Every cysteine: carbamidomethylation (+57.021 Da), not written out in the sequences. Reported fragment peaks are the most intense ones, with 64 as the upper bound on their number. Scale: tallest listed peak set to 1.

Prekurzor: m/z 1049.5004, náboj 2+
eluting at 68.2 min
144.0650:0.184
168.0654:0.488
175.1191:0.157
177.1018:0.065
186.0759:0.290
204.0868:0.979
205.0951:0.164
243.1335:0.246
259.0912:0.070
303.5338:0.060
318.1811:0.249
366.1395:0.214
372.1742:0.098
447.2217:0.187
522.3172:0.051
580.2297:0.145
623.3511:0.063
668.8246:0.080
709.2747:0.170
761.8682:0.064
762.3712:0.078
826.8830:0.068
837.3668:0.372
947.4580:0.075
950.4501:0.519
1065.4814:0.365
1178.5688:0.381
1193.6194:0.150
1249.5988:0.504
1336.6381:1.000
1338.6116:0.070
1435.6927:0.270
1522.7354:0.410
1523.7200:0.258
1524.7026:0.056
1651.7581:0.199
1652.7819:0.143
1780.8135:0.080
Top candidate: GFLEESVSALDIKENCMR (prob. 99%)
PTMs: only the fixed ones
Share of listed intensity explained: 66%
Matched peaks:
  175.1191 y1
  580.2297 y4
  709.2747 y5
  837.3668 y6
  950.4501 y7
  1065.4814 y8
  1178.5688 y9
  1249.5988 y10
  1336.6381 y11
  668.8246 y11++
  1435.6927 y12
  1522.7354 y13
  761.8682 y13++
  1651.7581 y14
  1780.8135 y15
  947.4580 y16++
  205.0951 b2
  318.1811 b3
  447.2217 b4
  762.3712 b7
  177.1018 a2
  243.1335 LE internal
  259.0912 EE internal
  372.1742 LEE internal

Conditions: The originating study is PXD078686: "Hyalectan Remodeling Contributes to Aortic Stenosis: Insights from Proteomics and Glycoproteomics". The sample derives from Homo sapiens. The sample: material: aortic valve leaflet; extract: 4 M guanidine hydrochloride extract (core matrisome), deglycosylated. Digestion was done with trypsin. Peptides were fragmented with HCD and the spectra were recorded on Q Exactive HF.